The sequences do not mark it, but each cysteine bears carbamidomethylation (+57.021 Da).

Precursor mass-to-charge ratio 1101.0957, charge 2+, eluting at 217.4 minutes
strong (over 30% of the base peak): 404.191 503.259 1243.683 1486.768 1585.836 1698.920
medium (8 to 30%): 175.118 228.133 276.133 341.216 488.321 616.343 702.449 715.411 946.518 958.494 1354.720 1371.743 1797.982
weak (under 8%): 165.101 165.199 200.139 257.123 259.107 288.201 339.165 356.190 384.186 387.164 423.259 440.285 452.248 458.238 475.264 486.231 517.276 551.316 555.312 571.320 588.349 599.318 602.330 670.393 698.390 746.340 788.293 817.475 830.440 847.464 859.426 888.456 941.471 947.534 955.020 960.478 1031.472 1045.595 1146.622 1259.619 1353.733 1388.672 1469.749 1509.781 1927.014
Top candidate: FQQVLVDQPTVQ(+0.98)DTISILR 99%
Calculated monoisotopic mass: 2200.1739 Da; Matched intensity: 85%; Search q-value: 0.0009; Neutral mass: 2200.177 Da; Residues whose order the peaks leave open: F1-Q2, T10-V11, T14-I15, S16-I17
Annotation:
y1 175.118
int(QV-CO) 200.139
int(QV) 228.133
int(QQ) 257.123
b2-NH3 259.107
b2 276.133
y2 288.201
int(QVL) 341.216
int(QQV) 356.190
b3-NH3 387.164
b3 404.191
int(QVLV) 440.285
a4 475.264
b4-NH3 486.231
y4 488.321
b4 503.259
a5 588.349
b5-NH3 599.318
b5 616.343
b6-NH3 698.390
y6 702.449
b6 715.411
y7 817.475
b7 830.440
b8-NH3 941.471
y8 946.518
y17-NH3++ 955.020
b8 958.494
y10 1146.622
y11 1243.683
y12-H2O 1353.733
y12-NH3 1354.720
y12 1371.743
y13-NH3 1469.749
y13 1486.768
y14 1585.836
y15 1698.920
y16 1797.982

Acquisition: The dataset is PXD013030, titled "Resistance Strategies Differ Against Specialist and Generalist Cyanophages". Conditions of this sample: organism: Synechococcus; treatment: cyanophage infection. Digested with trypsin. Instrument: Q Exactive; fragmentation: HCD.